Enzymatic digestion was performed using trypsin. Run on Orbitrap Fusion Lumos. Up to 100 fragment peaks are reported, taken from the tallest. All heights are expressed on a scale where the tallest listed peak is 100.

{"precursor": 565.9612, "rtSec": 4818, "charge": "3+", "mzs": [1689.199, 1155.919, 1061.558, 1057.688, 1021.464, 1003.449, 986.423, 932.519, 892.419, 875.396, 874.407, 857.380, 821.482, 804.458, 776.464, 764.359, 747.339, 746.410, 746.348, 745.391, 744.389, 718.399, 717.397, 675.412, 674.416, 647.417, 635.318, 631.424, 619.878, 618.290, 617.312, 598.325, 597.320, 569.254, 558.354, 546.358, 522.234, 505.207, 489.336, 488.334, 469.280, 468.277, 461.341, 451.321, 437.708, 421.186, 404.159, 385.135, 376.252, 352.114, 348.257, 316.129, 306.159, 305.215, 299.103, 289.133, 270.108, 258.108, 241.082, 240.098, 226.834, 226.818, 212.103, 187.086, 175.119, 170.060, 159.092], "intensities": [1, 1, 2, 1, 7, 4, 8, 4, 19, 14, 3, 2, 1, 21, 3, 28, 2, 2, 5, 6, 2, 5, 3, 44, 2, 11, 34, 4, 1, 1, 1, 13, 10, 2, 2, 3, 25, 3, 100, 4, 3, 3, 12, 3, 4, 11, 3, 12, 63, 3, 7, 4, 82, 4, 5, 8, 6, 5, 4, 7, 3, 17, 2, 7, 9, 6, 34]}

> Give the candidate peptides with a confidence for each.
(tmtpro)-AIWEQELTDMR, confident, 99%

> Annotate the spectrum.
  159.092 imm W
  175.119 y1
  240.098 int. EQ-H2O
  258.108 int. EQ
  289.133 y2-NH3
  305.215 whole tag
  306.159 y2
  316.129 int. WE
  348.257 a1
  376.252 b1
  404.159 y3-NH3
  421.186 y3
  437.708 y7-H2O++
  461.341 a2
  489.336 b2
  505.207 y4-NH3
  522.234 y4
  617.312 y5-H2O
  618.290 y5-NH3
  635.318 y5
  647.417 a3
  675.412 b3
  746.348 y6-H2O
  747.339 y6-NH3
  764.359 y6
  776.464 a4
  804.458 b4
  874.407 y7-H2O
  875.396 y7-NH3
  892.419 y7
  932.519 b5
  1003.449 y8-H2O
  1021.464 y8
  1061.558 b6

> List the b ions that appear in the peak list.
b1, b2, b3, b4, b5 and b6.

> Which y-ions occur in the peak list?
y1, y2, y3, y4, y5, y6, y7 and y8.

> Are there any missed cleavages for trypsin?
None were missed.